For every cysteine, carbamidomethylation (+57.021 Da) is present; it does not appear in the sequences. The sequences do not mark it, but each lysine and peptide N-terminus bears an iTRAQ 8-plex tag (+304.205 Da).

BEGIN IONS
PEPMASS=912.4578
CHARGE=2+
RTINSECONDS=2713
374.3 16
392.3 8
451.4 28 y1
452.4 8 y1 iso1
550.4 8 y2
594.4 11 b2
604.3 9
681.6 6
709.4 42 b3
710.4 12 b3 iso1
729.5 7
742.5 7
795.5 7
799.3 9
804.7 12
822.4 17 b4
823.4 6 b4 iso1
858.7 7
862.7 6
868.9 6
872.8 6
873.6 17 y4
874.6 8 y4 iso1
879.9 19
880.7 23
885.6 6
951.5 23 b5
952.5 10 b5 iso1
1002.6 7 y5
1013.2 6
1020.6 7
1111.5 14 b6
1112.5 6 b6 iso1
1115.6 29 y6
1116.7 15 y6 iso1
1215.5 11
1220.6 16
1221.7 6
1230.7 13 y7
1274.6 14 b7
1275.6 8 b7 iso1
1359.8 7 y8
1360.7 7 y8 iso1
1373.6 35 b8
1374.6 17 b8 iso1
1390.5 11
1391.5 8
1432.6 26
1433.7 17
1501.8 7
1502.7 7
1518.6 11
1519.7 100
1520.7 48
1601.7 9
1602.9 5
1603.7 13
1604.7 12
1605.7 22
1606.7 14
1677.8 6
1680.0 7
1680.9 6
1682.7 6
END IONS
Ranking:
1. CEDLECYVK | 0.99
Elemental formula: C64[13C]14H126N18[15N]2O25S2 | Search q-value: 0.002 | Protein: Large subunit GTPase 1 homolog (Lsg1, Q5BJT6) | Position in protein: 191-199 | Residues whose order the peaks leave open: none

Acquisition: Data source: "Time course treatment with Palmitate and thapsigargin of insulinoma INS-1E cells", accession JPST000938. Source species: Rattus rattus. Protease used: trypsin. Spectra from LTQ Orbitrap Velos, fragmentation method CID. Low-resolution MS/MS; allow 0.5 m/z on fragment masses.